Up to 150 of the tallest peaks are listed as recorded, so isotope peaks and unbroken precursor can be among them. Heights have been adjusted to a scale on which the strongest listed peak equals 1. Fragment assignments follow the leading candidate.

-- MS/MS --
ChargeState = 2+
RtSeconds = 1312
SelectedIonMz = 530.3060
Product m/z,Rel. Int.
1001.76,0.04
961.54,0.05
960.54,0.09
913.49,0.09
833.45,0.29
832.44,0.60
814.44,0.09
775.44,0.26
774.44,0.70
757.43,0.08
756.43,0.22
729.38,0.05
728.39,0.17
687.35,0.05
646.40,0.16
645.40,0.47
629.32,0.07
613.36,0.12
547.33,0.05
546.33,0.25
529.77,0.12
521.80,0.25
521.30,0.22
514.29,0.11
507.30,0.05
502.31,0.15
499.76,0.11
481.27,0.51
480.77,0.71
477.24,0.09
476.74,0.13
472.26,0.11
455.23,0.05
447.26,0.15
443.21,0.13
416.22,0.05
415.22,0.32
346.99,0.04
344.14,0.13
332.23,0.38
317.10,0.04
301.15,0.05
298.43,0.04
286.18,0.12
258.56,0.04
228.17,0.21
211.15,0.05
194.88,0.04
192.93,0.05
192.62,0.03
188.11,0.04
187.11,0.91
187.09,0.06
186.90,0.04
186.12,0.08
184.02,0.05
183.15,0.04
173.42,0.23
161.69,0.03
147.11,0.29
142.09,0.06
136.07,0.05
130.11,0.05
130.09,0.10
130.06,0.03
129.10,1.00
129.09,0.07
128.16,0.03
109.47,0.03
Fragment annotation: 147.11 [y(1)]; 332.23 [y(3)]; 447.26 [y(4)]; 546.33 [y(5)]; 645.40 [y(6)]; 774.44 [y(7)]; 960.54 [y(8)]; 480.77 [y(8)++]; 286.18 [b(2)]; 415.22 [b(3)]; 514.29 [b(4)]; 613.36 [b(5)]; 728.39 [b(6)]; 913.49 [b(8)]; 129.10 [y(1)-H2O]; 130.09 [y(1)-NH3]; 756.43 [y(7)-H2O]; 472.26 [y(8)-NH3++]; 521.30 [parent-H2O++]; 521.80 [parent-NH3++]; 186.12 [GK internal]; 301.15 [DGK internal]; 443.21 [EVVD internal]; 130.11 [y(1)-H2O iso1]; 416.22 [b(3) iso1]; 481.27 [y(8)++ iso1]; 547.33 [y(5) iso1]; 646.40 [y(6) iso1]; 757.43 [y(7)-H2O iso1]; 775.44 [y(7) iso1]
Peptide candidates:
1. VK[Carboxymethyl]EVVDGKK, possible
Measured neutral mass: 1058.597 Da

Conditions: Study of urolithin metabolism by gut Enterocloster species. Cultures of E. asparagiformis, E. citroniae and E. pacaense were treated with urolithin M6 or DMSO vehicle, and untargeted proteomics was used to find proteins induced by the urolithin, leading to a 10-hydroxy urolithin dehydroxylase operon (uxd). Conditions of this sample: material: cell lysate; treatment: vehicle (DMSO); time: 4 h. Protease: trypsin. The instrument used was Orbitrap Fusion.